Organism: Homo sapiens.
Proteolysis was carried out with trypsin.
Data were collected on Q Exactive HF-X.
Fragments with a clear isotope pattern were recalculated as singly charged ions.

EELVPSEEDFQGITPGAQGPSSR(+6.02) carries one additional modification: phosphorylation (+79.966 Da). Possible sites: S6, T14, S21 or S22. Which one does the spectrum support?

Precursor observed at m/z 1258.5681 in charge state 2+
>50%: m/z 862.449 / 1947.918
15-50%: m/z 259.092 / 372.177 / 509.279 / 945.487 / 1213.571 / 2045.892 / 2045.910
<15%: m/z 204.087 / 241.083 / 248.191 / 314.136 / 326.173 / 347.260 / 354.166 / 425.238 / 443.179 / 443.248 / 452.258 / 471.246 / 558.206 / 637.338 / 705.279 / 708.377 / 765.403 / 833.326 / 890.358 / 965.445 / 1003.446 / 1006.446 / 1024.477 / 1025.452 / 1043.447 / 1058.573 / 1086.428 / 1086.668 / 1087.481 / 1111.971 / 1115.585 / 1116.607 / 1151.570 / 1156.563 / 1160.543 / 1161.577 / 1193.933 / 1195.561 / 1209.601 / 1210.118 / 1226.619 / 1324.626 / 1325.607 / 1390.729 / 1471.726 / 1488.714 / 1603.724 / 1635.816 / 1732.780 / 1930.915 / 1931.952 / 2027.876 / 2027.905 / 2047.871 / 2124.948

The peptide is EELVPSEEDFQGIT(+79.97)PGAQGPSSR(+6.02); the site is T14. Ion(s) y5 at 509.279, y6 at 637.338 and y9 at 862.449: match for T14, no match for S21. y12 at 1213.571, y14 at 1488.714 and y15 at 1603.724 can be explained by T14 but not by S6. Supporting ion data: y5 at 509.279, y6 at 637.338 and y9 at 862.449. Fit: T14, not S22.

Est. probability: 0.99
Matched peaks: 241.083 b2-H2O, 259.092 b2, 314.136 PSE internal, 354.166 b3-H2O, 372.177 b3, 443.179 PSEE internal, 443.248 a4, 452.258 y4, 471.246 b4, 509.279 y5, 558.206 PSEED internal, 637.338 y6, 705.279 PSEEDF internal, 708.377 y7, 765.403 y8, 862.449 y9, 945.487 y10-H3PO4, 1025.452 y10-H2O, 1058.573 y11-H3PO4, 1115.585 y12-H3PO4, 1156.563 y11, 1195.561 y12-H2O, 1213.571 y12, 1390.729 y14-H3PO4, 1488.714 y14, 1603.724 y15, 1732.780 y16, 1947.918 y19-H3PO4, 2027.876 y19-H2O, 2045.892 y19, 2047.871 b19-NH3